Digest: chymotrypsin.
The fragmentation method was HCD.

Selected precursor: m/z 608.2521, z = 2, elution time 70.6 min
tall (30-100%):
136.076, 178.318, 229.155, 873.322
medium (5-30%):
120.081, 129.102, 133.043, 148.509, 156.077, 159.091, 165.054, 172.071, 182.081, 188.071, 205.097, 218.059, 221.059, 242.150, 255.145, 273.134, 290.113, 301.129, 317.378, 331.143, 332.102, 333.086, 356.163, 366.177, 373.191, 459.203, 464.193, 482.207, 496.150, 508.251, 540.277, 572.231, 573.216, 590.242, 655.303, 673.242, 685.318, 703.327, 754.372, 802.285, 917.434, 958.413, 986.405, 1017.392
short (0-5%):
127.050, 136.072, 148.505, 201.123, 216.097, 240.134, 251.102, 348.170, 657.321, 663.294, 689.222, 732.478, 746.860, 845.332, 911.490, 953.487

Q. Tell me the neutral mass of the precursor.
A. In daltons, 1214.490, from (m/z − 1.00728) × 2.

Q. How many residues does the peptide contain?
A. A total of 10 residues.

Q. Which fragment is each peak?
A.
y1+ 182.081
b2+ 242.150
b3+ 373.191
b5+ 590.242
b6+ 703.327
y4-NH3+ 496.150
b3-NH3+ 356.163
b5-H2O+ 572.231
b5-NH3+ 573.216
b6-H2O+ 685.318
b9-NH3+ 1017.392
int C(cam)GL 331.143
int C(cam)GN 332.102
immonium C(cam) 133.043
immonium Y 136.076

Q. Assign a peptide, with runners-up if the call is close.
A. QLMC(cam)GLC(cam)GNY
Confidence: confident

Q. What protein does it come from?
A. IgGFc-binding protein (FCGBP, Q9Y6R7), residues 2585 to 2594.

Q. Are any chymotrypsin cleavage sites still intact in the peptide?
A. 2 missed: after L2 and L6.